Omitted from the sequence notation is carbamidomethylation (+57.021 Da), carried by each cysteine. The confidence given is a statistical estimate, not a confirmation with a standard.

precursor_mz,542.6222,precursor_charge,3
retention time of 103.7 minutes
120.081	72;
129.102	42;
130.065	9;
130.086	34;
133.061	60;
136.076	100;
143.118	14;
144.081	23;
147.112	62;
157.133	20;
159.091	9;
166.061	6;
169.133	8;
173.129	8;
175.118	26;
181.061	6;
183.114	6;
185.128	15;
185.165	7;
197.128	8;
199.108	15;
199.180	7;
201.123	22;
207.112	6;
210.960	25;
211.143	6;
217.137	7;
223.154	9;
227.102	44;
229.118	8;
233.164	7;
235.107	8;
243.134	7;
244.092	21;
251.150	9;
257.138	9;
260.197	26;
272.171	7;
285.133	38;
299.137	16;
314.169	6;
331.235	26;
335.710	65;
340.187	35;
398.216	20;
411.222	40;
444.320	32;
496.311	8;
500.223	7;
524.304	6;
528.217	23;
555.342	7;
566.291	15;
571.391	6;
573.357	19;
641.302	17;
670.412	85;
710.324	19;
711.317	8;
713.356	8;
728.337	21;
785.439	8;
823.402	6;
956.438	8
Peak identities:
- y1, 147.11
- y2, 260.20
- y3, 331.24
- y4, 444.32
- y5, 573.36
- y6, 670.41
- y6^2+, 335.71
- y7, 785.44
- b2, 244.09
- b4, 528.22
- b5, 641.30
- b6, 728.34
- b8, 956.44
- y1-18, 129.10
- y1-17, 130.09
- y5-18, 555.34
- b6-18, 710.32
- b6-17, 711.32
- b7-18, 823.40
- a4, 500.22
- int LA-28, 157.13
- int LS-28, 173.13
- int LS-18, 183.11
- int LA, 185.13
- int PE-28, 199.11
- int LS, 201.12
- int HL-28, 223.15
- int PE, 227.10
- int LD, 229.12
- int EL, 243.13
- int HL, 251.15
- int FH-28, 257.14
- int FH, 285.13
- int ELA, 314.17
- int PEL, 340.19
- int FHL, 398.22
- int PELA, 411.22
- int PELAL, 524.30
- imm(F), 120.08
Candidate: DQFHLSLDPELALK, very high, 99%
Chemical formula: C74H116N18O23 | Calculated mass: 1624.8461 Da | Precursor mass error: -0.8 ppm | Neutral mass: 1624.845 Da | Order not fixed by the main ion series: D1-Q2, F3-H4

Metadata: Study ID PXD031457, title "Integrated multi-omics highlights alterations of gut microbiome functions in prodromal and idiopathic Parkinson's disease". Conditions of this sample: organism: human gut metagenome; material: feces. The protease here was trypsin. MS instrument: Q Exactive HF.